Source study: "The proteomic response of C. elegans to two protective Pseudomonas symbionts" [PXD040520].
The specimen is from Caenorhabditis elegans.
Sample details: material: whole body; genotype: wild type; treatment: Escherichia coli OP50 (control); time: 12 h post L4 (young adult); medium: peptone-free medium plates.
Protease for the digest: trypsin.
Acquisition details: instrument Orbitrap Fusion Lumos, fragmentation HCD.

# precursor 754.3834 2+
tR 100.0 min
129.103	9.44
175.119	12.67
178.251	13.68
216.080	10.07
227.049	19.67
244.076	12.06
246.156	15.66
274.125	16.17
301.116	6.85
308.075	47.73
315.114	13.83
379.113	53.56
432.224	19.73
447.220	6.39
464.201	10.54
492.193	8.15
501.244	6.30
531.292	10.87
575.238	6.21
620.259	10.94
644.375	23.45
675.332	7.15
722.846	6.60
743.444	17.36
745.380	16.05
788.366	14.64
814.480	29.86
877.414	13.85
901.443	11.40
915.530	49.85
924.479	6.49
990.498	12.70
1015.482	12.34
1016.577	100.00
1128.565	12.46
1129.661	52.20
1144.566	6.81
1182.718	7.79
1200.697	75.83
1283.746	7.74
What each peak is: y1 175.119; b2-CH4SO 244.076; y2 246.156; b2 308.075; b3-CH4SO 315.114; b3 379.113; y4 432.224; a4 464.201; b4 492.193; y5 531.292; b5-H2O 575.238; y6 644.375; y7 743.444; parent-H2O²⁺ 745.380; y8 814.480; y9 915.530; y10 1016.577; y11 1129.661; y12 1200.697
Proposed sequence: C(cam)M(ox)ALTTAVLVGEAR, probability 99%
PTMs: carbamidomethylation on C1 and oxidation on M2 | Formula: C62H110N18O21S2 | Monoisotopic mass: 1506.7534 Da | Mass error: -0.8 ppm | Matched intensity: 72% | Backbone bonds with an ion: 11 of 13 | Source protein: Probable methylmalonate-semialdehyde/malonate-semialdehyde dehydrogenase [acylating], mitochondrial (alh-8, P52713) | Residues: 307-320 | Species: Caenorhabditis elegans | Precursor neutral mass: 1506.752 Da